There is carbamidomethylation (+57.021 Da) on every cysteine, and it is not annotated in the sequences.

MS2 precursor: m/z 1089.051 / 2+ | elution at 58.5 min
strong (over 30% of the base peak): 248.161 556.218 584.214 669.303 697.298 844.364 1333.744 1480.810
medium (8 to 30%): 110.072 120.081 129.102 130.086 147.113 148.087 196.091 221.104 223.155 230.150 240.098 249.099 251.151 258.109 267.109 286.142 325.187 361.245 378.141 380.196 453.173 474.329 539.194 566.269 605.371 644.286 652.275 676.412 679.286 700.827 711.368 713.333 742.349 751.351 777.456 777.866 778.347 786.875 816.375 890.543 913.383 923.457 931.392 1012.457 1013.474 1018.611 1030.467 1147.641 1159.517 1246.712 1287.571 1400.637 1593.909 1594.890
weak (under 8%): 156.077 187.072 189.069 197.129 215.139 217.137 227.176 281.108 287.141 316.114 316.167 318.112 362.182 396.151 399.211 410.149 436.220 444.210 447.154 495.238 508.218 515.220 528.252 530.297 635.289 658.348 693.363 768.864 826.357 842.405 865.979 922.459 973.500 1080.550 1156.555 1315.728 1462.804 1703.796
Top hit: MGEEHLFSVEQITAMLLTK, 99%
Modifications: none
Elemental formula: C96H157N23O30S2
Calculated mass: 2176.0908 Da
Precursor neutral mass: 2176.087 Da
Annotated peaks: {"Imm-H": 110.072, "Imm-F": 120.081, "y1-H2O": 129.102, "y1-NH3": 130.086, "y1": 147.113, "int. GE": 187.072, "b2": 189.069, "int. IT-H2O": 197.129, "int. IT": 215.139, "int. HL-CO": 223.155, "int. LL": 227.176, "y2-H2O": 230.150, "int. EQ-H2O": 240.098, "y2": 248.161, "int. EH-H2O": 249.099, "int. HL": 251.151, "int. EQ": 258.109, "int. EH": 267.109, "int. GEE": 316.114, "int. AML": 316.167, "b3": 318.112, "y3": 361.245, "int. EHL-H2O": 362.182, "int. EEH-H2O": 378.141, "int. EHL": 380.196, "int. EEH": 396.151, "int. SVEQ": 444.210, "b4": 447.154, "int. GEEH": 453.173, "y4": 474.329, "a5": 556.218, "b5": 584.214, "y5": 605.371, "b11-H2O^2": 635.289, "b11^2": 644.286, "a6": 669.303, "y6": 676.412, "b6-H2O": 679.286, "b6": 697.298, "b12^2": 700.827, "b13-H2O^2": 742.349, "b13^2": 751.351, "y7": 777.456, "b14-H2O^2": 777.866, "b14^2": 786.875, "a7": 816.375, "b7-H2O": 826.357, "b7": 844.364, "y15^2": 865.979, "y8": 890.543, "b8-H2O": 913.383, "b8": 931.392, "b9-H2O": 1012.457, "b9": 1030.467, "precursor-NH3^2": 1080.550, "y10": 1147.641, "b10": 1159.517, "y11": 1246.712, "b11": 1287.571, "y12-H2O": 1315.728, "y12": 1333.744, "b12": 1400.637, "y13-H2O": 1462.804, "y13": 1480.810, "y14": 1593.909, "b15": 1703.796}

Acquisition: The sample under study is from Homo sapiens. The fragments were produced by HCD.